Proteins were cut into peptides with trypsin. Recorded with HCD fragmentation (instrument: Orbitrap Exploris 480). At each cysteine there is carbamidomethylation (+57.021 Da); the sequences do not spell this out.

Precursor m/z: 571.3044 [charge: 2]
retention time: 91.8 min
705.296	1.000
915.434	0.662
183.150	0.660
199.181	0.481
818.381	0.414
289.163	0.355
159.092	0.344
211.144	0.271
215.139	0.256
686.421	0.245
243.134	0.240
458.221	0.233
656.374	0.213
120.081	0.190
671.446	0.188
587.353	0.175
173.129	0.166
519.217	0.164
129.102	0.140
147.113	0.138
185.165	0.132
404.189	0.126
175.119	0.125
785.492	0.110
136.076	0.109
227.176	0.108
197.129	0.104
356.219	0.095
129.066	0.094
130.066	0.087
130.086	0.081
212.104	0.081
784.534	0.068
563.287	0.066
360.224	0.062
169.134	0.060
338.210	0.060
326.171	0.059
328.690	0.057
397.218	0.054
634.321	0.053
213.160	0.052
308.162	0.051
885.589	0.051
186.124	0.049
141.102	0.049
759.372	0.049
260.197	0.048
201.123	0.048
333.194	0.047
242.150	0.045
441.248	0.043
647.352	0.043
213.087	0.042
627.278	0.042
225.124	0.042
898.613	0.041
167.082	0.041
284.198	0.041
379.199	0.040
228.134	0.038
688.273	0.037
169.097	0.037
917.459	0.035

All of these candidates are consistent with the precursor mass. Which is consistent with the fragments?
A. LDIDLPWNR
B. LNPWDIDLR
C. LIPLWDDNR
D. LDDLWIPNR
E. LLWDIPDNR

Candidate C: LIPLWDDNR. Totals of matched b and y ions: 2 for A, 2 for B, 9 for C, 2 for D and 6 for E.

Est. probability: 99%
Fragment matches:
  705.30 y5
  915.43 y7
  183.15 int. IP-CO
  199.18 a2
  818.38 y6
  289.16 y2
  159.09 Imm-W
  211.14 int. IP
  458.22 y7^2
  519.22 y4
  404.19 y3
  175.12 y1
  227.18 b2
  627.28 int. PLWDD
  688.27 y5-NH3
Looks chimeric with: ELLVVGGINVK, charge 2, m/z 570.85; its peaks: y1 147.11, b2 243.13, b3 356.22, y3 360.22, y6 587.35, y7 686.42, y8 785.49